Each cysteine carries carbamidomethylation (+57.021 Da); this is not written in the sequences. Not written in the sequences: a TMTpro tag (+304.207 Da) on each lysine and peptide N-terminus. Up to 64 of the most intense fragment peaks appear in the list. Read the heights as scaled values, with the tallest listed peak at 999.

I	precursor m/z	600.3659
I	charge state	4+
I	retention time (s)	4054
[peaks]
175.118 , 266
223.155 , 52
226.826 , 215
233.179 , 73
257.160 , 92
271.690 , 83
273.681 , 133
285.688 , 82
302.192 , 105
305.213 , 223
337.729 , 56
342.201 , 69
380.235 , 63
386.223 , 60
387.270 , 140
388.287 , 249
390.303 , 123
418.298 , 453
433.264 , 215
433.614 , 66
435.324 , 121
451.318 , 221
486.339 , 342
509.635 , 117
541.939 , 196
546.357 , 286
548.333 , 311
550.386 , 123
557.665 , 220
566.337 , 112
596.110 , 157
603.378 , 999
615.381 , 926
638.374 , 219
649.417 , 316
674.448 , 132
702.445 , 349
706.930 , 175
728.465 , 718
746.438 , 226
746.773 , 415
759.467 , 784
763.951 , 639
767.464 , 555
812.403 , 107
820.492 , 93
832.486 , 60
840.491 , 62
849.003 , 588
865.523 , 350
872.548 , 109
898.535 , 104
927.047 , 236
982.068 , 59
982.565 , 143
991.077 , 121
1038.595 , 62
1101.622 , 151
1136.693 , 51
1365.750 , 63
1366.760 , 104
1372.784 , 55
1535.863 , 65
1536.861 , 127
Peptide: LQGVGINDKHIEVIVR - 0.99
PTMs: only the fixed ones
Elemental formula: C95[13C]14H186N26[15N]4O29
Error: -0.3 ppm
Intensity explained: 77%
Backbone bonds with an ion: 14 of 15
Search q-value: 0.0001
Protein's organism: Bdellovibrio bacteriovorus
Measured neutral mass: 2397.434 Da
Order taken from the database: I14-V15
Fragment ions:
175.118 → y1+
387.270 → y3+
486.339 → y4+
615.381 → y5+
728.465 → y6+
865.523 → y7+
433.264 → y7++
649.417 → y8++
706.930 → y9++
763.951 → y10++
509.635 → y10+++
820.492 → y11++
849.003 → y12++
566.337 → y12+++
898.535 → y13++
927.047 → y14++
991.077 → y15++
418.298 → b1+
546.357 → b2+
603.378 → b3+
702.445 → b4+
759.467 → b5+
872.548 → b6+
1101.622 → b8+
767.464 → b9++
557.665 → b10+++
638.374 → b12+++
257.160 → y2-NH3+
840.491 → y12-NH3++
982.068 → y15-H2O++
982.565 → y15-NH3++
390.303 → a1+
674.448 → a4+
596.110 → parent-NH3++++
342.201 → internal IEV
548.333 → internal DK
305.213 → intact tag

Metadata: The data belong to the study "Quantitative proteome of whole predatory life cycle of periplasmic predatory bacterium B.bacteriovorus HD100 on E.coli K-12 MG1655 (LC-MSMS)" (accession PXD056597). Taxonomy: Bdellovibrio bacteriovorus HD100. The sample: strain: HD100 and K-12 MG1655; material: cell pellet; genotype: wild type; medium: Ca/HEPES buffer. Digestion protease: trypsin. Run on Orbitrap Fusion Lumos.